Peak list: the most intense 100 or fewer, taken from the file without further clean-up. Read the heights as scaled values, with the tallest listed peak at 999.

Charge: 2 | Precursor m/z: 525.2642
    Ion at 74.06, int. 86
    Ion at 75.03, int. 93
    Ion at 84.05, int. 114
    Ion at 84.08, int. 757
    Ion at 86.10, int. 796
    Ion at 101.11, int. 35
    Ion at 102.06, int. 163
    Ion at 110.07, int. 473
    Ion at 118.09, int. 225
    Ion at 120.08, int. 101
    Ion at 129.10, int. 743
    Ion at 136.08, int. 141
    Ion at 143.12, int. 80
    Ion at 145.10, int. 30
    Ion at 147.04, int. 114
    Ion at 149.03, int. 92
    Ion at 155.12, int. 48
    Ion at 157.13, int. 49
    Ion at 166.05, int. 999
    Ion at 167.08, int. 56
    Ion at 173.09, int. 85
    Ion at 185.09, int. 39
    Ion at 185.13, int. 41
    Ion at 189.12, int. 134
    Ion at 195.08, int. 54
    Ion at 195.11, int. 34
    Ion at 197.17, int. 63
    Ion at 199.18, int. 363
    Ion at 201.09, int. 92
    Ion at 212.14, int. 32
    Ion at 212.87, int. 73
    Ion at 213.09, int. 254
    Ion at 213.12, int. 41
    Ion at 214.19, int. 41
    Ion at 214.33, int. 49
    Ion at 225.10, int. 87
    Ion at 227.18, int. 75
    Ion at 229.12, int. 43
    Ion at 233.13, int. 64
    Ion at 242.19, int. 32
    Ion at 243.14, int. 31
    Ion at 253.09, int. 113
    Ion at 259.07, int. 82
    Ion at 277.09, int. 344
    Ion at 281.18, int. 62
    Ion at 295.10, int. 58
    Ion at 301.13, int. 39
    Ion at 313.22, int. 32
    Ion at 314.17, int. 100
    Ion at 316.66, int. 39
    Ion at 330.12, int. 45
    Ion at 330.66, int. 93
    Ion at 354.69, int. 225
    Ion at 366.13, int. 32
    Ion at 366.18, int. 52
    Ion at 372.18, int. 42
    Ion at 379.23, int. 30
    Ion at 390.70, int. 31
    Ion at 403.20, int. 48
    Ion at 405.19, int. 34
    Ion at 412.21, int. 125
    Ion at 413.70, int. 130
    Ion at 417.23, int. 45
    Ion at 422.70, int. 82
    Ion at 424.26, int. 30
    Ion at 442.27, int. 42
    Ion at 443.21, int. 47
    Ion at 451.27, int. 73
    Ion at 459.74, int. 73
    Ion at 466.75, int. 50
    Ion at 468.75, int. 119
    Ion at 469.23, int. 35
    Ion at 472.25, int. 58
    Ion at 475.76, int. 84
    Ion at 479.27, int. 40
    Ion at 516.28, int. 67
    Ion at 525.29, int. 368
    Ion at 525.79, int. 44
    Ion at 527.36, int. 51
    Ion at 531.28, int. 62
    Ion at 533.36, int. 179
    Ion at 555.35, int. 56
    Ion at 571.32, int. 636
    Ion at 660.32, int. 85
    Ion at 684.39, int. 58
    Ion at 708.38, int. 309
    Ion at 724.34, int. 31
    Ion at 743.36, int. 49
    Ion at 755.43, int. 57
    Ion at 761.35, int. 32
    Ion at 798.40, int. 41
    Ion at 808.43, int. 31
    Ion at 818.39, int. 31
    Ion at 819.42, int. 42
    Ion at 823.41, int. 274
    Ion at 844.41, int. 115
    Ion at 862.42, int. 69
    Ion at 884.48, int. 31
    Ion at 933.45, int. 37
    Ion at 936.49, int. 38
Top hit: KIAEIEAEM(ox)
Match probability: 0.99
Alternatives: none
PTMs: oxidation on M9; Chemical formula: C44H76N10O17S; Calculated monoisotopic mass: 1048.5111 Da; Precursor error: +2.7 ppm; Matched intensity: 32%; Backbone bonds with an ion: 7 of 8; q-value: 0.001; Protein match: Developmentally-regulated GTP-binding protein 1 (DRG1, Q9Y295); Residues the ladder does not order: K1-I2
Peak assignments:
  166.05 y1
  295.10 y2
  366.13 y3
  242.19 b2
  313.22 b3
  442.27 b4
  555.35 b5
  684.39 b6
  755.43 b7
  884.48 b8
  277.09 y2-H2O
  424.26 b4-H2O
  213.12 b4-NH3²⁺
  101.11 a1
  214.19 a2
  527.36 a5
  314.17 internal IAE
  372.18 internal EIE
  443.21 internal AEIE
  84.05 immonium E-H2O
  84.08 immonium K-NH3
  86.10 immonium L/I
  102.06 immonium E

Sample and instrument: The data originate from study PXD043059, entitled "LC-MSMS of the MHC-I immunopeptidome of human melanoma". The sample under study is from Homo sapiens. Sample conditions: extract: MHC class I immunoprecipitated peptides. The peptides were analyzed without enzymatic digestion. MS used: orbitrap.